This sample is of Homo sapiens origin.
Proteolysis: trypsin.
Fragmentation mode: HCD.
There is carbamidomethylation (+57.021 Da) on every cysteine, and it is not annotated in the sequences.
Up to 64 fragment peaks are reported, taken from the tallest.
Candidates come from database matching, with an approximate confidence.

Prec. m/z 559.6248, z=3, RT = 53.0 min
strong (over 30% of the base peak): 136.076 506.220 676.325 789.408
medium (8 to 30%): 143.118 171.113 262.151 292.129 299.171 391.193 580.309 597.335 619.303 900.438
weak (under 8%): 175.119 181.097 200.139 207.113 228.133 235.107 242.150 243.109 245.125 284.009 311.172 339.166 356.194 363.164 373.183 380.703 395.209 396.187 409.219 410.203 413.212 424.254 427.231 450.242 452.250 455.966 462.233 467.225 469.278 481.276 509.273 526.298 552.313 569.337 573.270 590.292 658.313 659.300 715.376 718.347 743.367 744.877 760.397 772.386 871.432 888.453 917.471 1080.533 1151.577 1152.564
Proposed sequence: GLQNLAYQLGLDESR
Certainty: confident
Alternatives: none in contention
Elemental formula: C72H117N21O25
Precursor mass error: -0.2 ppm
Protein's organism: Homo sapiens
Annotated peaks:
ion	m/z
imm(Y)	136.076
a(2)	143.118
b(2)	171.113
y(1)	175.119
internal-NL-CO	200.139
internal-AY-CO	207.113
internal-NL	228.133
internal-AY	235.107
internal-LQ	242.150
internal-QN	243.109
y(2)-NH3	245.125
y(2)	262.151
internal-YQ	292.129
b(3)	299.171
internal-LQN	356.194
internal-AYQ	363.164
y(3)-H2O	373.183
y(3)	391.193
y(7)^2	395.209
b(4)-NH3	396.187
b(4)	413.212
internal-QNLA	427.231
internal-NLAY	462.233
internal-LQNL	469.278
y(4)	506.220
b(5)-NH3	509.273
b(5)	526.298
a(6)	569.337
b(6)-NH3	580.309
b(6)	597.335
y(5)	619.303
y(6)-H2O	658.313
y(6)-NH3	659.300
y(6)	676.325
b(7)-NH3	743.367
y(13)-H2O^2	744.877
b(7)	760.397
y(7)-NH3	772.386
y(7)	789.408
b(8)-NH3	871.432
b(8)	888.453
y(8)-NH3	900.438
y(8)	917.471
y(9)	1080.533
y(10)	1151.577